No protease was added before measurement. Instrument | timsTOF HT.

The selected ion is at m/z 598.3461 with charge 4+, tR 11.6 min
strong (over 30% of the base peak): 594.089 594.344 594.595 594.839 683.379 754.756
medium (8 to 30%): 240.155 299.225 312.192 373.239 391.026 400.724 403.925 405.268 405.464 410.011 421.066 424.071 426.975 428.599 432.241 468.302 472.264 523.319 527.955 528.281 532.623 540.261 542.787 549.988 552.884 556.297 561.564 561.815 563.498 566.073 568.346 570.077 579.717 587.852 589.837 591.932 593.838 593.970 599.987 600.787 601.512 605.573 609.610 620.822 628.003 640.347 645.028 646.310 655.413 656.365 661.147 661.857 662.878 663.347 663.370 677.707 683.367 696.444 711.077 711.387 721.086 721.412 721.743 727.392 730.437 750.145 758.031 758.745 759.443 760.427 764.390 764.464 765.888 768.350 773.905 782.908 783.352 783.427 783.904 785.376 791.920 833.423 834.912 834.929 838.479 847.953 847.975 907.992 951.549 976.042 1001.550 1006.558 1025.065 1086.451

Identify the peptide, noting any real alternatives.
KTLPQKIQELKGSQERHKEL
Probability: 0.99

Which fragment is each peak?
312.192 int(TLP), 405.268 b7++, 527.955 y13+++, 568.346 b5, 593.838 p-H2O++++, 594.089 p-NH3++++, 594.344 p-NH3++++ isotope, 594.595 p-NH3++++ 2nd isotope, 662.878 y11++, 683.379 y17+++, 696.444 b6, 721.086 y18+++, 727.392 y12++, 754.756 y19+++, 782.908 y13-NH3++, 847.953 y14++, 976.042 y16++, 1001.550 b17++

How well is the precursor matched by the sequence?
The calculated m/z comes out at 598.3433, for an error of +4.7 ppm.

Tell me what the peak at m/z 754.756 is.
Identity of m/z 754.756: y19+++ - the last 19 residues (TLPQKIQELKGSQERHKEL), charge 3+.

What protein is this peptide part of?
Pyrethroid hydrolase Ces2e (Ces2e, Q8BK48), residues 540 to 559.